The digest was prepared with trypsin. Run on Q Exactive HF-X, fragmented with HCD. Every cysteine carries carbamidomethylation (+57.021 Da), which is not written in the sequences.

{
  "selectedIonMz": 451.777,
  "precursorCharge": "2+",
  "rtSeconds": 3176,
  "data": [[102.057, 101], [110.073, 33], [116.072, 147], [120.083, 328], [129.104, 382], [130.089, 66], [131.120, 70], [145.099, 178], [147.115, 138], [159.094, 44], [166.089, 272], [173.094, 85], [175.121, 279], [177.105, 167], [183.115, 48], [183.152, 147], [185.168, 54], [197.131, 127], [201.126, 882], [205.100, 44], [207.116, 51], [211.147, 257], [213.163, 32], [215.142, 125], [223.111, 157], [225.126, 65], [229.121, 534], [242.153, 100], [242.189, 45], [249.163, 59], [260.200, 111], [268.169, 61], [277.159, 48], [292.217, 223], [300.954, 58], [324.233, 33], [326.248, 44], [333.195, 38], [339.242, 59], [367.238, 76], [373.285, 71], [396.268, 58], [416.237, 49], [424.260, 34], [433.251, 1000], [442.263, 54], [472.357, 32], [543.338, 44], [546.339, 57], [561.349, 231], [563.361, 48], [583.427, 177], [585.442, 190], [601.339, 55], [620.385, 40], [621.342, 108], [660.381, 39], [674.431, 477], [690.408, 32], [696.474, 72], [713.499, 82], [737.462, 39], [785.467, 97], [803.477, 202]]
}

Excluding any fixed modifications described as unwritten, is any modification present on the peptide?
No modification to report.

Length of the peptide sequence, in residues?
8 residues.

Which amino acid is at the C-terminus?
Phenylalanine (F).

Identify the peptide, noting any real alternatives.
VEIKPLGF
ID confidence: firm, 99%

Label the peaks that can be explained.
- immonium E, 102.057
- immonium F, 120.083
- y1, 166.089
- int PL-CO, 183.152
- a2, 201.126
- y2-H2O, 205.100
- int PL, 211.147
- y2, 223.111
- b2, 229.121
- int IK, 242.189
- int PLG, 268.169
- int IKP, 339.242
- int KPLG, 396.268
- y4, 433.251
- y5, 561.349
- y6, 674.431
- b7, 737.462
- y7-H2O, 785.467
- y7, 803.477

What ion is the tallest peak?
m/z 433.251 is due to y4, that is, the last 4 residues (PLGF), charge 1+.

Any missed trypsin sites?
Missed cleavages: none.

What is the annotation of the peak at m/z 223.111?
Peak at m/z 223.111, assigned y2: the last 2 residues (GF), charge 1+.